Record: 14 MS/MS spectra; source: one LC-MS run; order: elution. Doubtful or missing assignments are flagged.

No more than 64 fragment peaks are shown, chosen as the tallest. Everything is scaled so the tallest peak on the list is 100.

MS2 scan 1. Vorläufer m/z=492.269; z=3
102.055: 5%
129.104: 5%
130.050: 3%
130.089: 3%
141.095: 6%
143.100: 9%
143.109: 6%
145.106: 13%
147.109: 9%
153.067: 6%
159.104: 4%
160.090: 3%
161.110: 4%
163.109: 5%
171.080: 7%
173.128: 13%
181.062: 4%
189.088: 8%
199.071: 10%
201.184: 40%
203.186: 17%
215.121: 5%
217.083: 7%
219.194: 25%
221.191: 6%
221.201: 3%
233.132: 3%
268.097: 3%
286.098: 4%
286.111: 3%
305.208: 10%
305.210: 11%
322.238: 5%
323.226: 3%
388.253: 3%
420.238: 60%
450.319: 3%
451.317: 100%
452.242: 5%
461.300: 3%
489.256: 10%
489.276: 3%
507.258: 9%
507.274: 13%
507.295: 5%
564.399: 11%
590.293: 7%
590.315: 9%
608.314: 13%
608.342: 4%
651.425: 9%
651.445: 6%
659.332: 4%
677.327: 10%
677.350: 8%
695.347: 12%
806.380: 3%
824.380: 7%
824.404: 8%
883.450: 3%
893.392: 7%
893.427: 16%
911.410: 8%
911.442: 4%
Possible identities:
- (+304.21)-DSESSTLK(+304.21) (40%)
- anything else (60%)
Annotation:
y1+: 451.32
y2+: 564.40
b1+: 420.24
b2+: 507.27
b2-H2O+: 489.26
a3+: 608.31
immonium E: 102.06
cleaved tag: 305.21

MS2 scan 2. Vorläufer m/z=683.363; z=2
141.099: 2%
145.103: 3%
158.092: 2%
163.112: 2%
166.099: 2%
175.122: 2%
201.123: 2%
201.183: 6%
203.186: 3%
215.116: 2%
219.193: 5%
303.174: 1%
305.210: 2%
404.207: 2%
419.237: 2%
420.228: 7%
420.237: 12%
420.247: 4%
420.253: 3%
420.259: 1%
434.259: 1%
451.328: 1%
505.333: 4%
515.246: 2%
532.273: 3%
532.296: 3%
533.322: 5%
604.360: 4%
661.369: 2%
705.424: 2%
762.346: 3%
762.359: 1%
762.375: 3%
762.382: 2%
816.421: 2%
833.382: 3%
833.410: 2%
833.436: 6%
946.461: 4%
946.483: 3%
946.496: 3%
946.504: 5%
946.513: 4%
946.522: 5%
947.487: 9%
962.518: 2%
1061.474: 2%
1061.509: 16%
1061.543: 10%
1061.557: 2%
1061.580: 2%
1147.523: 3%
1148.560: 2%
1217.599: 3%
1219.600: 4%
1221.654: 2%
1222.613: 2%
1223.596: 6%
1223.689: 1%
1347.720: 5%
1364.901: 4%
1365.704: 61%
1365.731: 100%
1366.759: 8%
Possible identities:
- (+304.21)-DLATEQTAGR (90%)
Molecular formula: C49[13C]7H96N17[15N]O21
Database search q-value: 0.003
Species: Arachis hypogaea
Annotation:
y1+: 175.12
y3+: 303.17
y5+: 532.27
y7+: 762.38
y8+: 833.41
y9+: 946.50
b1+: 420.24
b2+: 533.32
b3+: 604.36
b6+: 962.52
y1-NH3+: 158.09
y2-NH3+: 215.12
a2+: 505.33
precursor+: 1365.73
cleaved tag: 305.21

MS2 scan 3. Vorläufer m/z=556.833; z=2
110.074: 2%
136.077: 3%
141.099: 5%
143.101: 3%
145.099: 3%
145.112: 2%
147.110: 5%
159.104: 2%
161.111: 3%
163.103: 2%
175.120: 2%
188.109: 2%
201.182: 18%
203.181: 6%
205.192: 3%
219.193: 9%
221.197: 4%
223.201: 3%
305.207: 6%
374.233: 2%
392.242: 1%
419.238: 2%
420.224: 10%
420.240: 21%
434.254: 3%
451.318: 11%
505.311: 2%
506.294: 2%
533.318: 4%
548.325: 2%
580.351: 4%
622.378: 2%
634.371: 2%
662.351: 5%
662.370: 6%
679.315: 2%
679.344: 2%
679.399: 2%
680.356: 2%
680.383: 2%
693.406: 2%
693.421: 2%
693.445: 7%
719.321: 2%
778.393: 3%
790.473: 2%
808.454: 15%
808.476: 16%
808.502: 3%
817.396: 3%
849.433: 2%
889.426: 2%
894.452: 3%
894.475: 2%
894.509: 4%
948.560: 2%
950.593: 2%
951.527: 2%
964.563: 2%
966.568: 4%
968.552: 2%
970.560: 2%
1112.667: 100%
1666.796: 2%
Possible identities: unassigned

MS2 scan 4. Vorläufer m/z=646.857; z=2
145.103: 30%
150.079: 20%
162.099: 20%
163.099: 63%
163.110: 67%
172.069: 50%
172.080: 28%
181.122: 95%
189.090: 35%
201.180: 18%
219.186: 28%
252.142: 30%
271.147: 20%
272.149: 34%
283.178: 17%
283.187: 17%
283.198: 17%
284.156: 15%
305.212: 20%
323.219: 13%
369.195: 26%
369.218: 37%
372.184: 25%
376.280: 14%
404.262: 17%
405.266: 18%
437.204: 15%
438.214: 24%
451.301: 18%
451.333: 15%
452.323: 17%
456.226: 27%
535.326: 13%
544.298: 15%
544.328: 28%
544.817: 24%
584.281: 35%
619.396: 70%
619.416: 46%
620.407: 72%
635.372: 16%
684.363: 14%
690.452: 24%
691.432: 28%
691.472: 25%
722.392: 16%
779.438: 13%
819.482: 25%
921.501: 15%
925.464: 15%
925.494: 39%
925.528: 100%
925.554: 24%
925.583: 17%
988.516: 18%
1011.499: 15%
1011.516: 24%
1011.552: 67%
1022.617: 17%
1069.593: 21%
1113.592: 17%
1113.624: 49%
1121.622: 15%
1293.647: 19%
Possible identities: no reliable match

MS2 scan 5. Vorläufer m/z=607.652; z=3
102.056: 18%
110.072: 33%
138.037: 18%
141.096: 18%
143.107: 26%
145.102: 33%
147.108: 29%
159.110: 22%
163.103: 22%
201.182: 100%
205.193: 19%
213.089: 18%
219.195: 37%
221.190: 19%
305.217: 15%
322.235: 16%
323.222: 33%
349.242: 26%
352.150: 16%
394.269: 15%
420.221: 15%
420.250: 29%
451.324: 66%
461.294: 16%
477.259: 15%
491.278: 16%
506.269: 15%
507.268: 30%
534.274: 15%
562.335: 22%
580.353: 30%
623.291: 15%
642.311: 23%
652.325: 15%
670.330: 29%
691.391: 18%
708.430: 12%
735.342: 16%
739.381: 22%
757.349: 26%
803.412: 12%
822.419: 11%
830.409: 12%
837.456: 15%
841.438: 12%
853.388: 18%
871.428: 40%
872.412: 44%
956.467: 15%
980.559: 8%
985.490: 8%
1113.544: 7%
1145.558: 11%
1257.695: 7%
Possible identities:
- (+304.21)-DSYSNIEQEK(+304.21) (90%)
Molecular formula: C64[13C]14H125N19[15N]2O28
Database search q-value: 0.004
Species: Arachis hypogaea
Annotation:
y1+: 451.32
y2+: 580.35
y3+: 708.43
y4+: 837.46
b2+: 507.27
b3+: 670.33
b4+: 757.35
b7+: 1113.54
y3-NH3+: 691.39
b3-H2O+: 652.33
b5-H2O+: 853.39

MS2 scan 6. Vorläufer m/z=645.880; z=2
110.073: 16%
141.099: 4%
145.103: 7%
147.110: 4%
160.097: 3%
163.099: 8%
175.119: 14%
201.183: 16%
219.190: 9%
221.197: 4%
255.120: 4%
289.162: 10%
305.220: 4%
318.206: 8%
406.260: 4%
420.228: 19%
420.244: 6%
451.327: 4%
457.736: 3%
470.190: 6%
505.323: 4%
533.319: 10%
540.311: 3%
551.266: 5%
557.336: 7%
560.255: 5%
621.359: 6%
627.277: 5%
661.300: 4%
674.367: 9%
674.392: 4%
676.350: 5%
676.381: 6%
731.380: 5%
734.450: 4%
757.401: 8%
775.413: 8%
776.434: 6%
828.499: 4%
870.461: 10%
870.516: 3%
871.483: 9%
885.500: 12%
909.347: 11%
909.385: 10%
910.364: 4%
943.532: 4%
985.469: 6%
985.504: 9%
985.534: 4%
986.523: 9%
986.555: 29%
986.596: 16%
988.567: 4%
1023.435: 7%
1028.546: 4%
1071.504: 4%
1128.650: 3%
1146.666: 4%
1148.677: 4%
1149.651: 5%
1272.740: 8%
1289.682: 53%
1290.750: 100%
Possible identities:
- (+304.21)-TGGTLPITAR (65%)
- anything else (35%)
Annotation:
y1+: 175.12
y5+: 557.34
y8+: 828.50
y9+: 885.50
b1+: 406.26
b4+: 621.36
b5+: 734.45
y5-NH3+: 540.31

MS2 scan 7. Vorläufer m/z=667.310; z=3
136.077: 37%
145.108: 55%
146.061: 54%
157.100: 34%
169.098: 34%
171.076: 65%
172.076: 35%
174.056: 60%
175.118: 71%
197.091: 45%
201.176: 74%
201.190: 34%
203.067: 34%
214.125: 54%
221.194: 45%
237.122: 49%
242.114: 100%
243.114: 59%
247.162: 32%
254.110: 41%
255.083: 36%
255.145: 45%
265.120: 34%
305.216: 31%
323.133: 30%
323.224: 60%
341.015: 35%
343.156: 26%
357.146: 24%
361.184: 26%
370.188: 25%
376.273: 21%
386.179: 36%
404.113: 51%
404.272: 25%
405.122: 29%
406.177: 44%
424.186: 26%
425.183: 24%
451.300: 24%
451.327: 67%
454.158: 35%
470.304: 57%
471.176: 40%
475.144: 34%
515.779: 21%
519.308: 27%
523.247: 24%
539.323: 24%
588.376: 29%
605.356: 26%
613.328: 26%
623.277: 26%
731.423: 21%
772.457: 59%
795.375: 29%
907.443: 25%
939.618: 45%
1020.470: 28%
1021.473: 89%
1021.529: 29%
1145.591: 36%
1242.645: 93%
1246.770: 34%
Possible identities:
- (+42.01)-MDDAGNIPNSGNPSHK(+304.21) (60%)
- anything else (40%)
Annotation:
y1+: 451.33
y2+: 588.38
y4+: 772.46
y7++: 515.78
b1+: 174.06
b3+: 404.11
b4+: 475.14
a1+: 146.06

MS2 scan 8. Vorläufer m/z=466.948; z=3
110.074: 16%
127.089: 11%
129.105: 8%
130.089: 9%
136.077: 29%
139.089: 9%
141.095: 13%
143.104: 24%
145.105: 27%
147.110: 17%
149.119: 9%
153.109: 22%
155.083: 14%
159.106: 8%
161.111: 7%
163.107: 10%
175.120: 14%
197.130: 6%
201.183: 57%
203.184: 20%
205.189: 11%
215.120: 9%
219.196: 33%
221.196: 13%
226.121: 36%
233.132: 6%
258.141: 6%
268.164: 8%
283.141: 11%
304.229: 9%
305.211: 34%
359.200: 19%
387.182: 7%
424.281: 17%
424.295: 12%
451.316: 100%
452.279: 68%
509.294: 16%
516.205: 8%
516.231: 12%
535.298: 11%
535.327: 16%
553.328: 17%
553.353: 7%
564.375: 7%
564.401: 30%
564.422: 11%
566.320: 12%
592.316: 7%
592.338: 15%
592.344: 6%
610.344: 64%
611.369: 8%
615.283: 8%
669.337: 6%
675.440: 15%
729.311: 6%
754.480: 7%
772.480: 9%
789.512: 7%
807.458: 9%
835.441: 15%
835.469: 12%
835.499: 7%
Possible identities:
- (+304.21)-FTGPQIK(+304.21) (75%)
- anything else (25%)
Annotation:
y1+: 451.32
y2+: 564.40
y4+: 789.51
b1+: 452.28
b2+: 553.33
b3+: 610.34
b5+: 835.47
y3-NH3+: 675.44
y4-NH3+: 772.48
b2-H2O+: 535.33
b3-H2O+: 592.34
a1+: 424.28
int GPQ: 283.14
cleaved tag: 305.21

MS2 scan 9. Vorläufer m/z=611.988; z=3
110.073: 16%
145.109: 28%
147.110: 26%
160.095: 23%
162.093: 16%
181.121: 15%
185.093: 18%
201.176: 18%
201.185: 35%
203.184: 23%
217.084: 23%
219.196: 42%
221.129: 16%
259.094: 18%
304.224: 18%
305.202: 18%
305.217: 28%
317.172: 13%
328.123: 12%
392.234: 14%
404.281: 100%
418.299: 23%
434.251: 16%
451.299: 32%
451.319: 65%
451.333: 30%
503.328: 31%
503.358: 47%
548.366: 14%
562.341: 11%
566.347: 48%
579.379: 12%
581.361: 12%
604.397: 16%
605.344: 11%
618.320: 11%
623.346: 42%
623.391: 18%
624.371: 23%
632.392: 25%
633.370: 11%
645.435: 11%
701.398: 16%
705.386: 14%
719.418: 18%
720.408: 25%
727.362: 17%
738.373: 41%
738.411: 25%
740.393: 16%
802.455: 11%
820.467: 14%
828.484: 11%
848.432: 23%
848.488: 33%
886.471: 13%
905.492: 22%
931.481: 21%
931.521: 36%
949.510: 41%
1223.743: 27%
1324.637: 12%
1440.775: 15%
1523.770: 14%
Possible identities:
- (+304.21)-VVESETFDGDK(+304.21) (75%)
- (+304.21)-VVESTEFDGDK(+304.21) (5%)
- anything else (20%)
Annotation for the leading candidate:
y1+: 451.32
y2+: 566.35
b1+: 404.28
b2+: 503.36
b3+: 632.39
b4+: 719.42
b6+: 949.51
b6-H2O+: 931.52
a3+: 604.40

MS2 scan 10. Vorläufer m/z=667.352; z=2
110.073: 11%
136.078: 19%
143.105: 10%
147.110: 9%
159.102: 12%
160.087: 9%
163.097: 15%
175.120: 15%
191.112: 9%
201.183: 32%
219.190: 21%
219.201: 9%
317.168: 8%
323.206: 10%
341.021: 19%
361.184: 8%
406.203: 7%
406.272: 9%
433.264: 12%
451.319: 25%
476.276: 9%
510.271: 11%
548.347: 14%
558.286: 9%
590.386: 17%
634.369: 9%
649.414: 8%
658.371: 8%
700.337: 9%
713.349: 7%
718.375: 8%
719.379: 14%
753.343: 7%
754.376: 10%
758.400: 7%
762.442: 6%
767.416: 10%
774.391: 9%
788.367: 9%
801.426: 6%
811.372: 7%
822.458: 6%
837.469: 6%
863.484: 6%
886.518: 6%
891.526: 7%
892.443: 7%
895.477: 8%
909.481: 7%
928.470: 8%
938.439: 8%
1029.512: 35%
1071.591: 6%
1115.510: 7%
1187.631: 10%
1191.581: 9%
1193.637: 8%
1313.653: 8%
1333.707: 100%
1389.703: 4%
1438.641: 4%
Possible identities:
- (+304.21)-TLDQFYSR (60%)
- anything else (40%)
Annotation:
y1+: 175.12
y5+: 700.34
y7+: 928.47
b3+: 634.37
b4+: 762.44
b5+: 909.48
precursor+: 1333.71
immonium Y: 136.08

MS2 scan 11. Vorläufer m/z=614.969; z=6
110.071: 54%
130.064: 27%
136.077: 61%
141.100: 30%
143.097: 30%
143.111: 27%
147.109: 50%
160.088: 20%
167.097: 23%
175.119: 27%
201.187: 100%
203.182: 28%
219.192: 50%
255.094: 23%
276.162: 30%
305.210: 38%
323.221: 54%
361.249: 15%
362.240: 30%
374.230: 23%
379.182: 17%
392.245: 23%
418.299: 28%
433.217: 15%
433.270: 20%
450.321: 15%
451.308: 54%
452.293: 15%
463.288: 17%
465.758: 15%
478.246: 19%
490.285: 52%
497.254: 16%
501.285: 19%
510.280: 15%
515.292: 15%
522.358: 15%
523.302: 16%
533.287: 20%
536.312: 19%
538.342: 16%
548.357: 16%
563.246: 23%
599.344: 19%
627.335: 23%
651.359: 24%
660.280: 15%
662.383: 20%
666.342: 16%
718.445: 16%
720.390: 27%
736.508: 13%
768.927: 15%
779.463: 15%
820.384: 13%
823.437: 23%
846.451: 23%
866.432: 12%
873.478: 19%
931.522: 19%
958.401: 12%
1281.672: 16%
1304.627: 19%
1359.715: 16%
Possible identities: no peptide assigned

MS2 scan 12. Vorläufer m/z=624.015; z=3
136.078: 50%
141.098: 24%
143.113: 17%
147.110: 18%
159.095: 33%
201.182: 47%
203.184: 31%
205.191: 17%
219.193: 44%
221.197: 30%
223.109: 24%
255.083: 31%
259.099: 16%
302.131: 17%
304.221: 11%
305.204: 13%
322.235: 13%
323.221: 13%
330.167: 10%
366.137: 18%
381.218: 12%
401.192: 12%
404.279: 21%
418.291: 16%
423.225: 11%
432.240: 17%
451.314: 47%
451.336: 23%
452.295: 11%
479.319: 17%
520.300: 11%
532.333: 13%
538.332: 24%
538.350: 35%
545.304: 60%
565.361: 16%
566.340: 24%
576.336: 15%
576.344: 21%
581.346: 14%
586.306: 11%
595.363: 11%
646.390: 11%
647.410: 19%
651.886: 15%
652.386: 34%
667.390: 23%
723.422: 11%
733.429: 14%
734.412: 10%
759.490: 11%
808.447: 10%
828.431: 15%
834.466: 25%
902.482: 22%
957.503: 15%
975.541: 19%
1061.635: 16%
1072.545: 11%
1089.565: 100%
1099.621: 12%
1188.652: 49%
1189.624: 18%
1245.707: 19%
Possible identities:
- (+304.21)-VQIFC(+57.02)VHSSGK(+304.21) (30%)
- anything else (70%)
Annotation:
y1+: 451.31
y3+: 595.36
b1+: 404.28
b2+: 532.33
b7+: 1188.65
b7-NH3++: 586.31

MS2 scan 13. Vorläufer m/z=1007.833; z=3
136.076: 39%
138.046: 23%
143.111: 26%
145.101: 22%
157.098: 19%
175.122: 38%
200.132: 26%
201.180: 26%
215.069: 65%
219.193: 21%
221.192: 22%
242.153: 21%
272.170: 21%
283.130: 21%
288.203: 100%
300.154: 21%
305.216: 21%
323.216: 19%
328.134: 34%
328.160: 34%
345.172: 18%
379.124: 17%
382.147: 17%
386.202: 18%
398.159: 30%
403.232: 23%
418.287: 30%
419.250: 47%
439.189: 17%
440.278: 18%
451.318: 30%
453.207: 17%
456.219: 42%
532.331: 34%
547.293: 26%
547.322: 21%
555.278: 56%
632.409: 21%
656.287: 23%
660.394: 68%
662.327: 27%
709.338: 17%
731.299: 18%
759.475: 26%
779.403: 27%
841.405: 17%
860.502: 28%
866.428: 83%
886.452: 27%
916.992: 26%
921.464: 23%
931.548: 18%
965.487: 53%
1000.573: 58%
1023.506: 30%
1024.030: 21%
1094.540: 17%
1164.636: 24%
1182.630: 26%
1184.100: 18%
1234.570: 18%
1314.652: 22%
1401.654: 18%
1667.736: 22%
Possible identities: unknown

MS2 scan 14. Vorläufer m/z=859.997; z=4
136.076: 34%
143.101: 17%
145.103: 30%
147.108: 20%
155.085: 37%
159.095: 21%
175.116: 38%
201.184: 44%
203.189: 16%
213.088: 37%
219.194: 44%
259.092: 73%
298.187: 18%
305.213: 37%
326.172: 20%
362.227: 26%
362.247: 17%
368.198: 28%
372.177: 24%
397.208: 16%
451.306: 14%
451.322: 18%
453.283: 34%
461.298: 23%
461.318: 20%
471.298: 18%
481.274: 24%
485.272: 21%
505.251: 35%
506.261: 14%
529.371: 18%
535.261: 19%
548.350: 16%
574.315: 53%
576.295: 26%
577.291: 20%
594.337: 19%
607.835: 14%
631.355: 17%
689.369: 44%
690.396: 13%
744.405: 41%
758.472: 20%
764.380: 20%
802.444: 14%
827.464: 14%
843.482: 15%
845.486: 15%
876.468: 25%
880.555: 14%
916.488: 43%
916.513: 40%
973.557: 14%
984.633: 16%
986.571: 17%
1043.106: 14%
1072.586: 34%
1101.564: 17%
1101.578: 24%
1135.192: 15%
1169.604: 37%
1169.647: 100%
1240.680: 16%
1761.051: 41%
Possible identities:
- (+304.21)-GPNGLTQQILK(+304.21)PDLIAPGVNILAGWSR (90%)
Molecular formula: C142[13C]14H258N42[15N]2O42
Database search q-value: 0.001
Annotation:
y1+: 175.12
y4+: 505.25
y5+: 576.30
y6+: 689.37
y7+: 802.44
y8+: 916.49
y10+: 1072.59
y11+: 1169.65
y12+: 1240.68
b6-NH3+: 827.46
int PDL: 326.17
int PGVNI: 481.27
int LK(+304.21)PD: 758.47
cleaved tag: 305.21

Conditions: The material is from Arachis hypogaea. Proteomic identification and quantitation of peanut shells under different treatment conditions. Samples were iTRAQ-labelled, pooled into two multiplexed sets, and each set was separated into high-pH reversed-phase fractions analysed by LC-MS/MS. Digestion: trypsin. Instrument for these spectra: TripleTOF 5600.